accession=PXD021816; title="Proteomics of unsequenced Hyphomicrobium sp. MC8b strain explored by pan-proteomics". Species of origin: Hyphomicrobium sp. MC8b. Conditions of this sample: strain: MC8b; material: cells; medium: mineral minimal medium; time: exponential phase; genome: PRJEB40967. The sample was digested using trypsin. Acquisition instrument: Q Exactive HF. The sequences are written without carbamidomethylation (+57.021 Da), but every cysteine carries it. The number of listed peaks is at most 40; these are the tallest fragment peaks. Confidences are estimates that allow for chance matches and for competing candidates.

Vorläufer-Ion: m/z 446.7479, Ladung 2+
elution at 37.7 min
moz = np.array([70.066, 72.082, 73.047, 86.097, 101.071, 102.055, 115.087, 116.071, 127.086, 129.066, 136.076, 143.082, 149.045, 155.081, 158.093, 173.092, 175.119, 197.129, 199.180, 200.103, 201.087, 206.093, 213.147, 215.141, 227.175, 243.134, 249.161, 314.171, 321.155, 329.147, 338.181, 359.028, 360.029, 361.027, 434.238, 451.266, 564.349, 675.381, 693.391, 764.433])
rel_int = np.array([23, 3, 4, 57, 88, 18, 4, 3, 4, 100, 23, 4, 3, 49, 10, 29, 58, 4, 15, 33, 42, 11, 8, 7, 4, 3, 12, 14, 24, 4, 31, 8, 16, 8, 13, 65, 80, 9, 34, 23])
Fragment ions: 175.119 -> y1, 338.181 -> y2, 451.266 -> y3, 564.349 -> y4, 693.391 -> y5, 764.433 -> y6, 129.066 -> b2, 200.103 -> b3, 329.147 -> b4, 158.093 -> y1-NH3, 321.155 -> y2-NH3, 434.238 -> y3-NH3, 675.381 -> y5-H2O, 101.071 -> a2, 115.087 -> AA-CO internal, 143.082 -> AA internal, 173.092 -> AE-CO internal, 199.180 -> IL-CO internal, 201.087 -> AE internal, 215.141 -> EI-CO internal, 227.175 -> IL internal, 243.134 -> EI internal, 314.171 -> AEI internal, 86.097 -> immonium L/I, 102.055 -> immonium E, 136.076 -> immonium Y
Plausible peptides:
1. GAAEILYR 99%
Calculated monoisotopic mass: 891.4814 Da
Precursor error: -0.2 ppm
Share of listed intensity explained: 84%
Order not shown by the fragments: G1-A2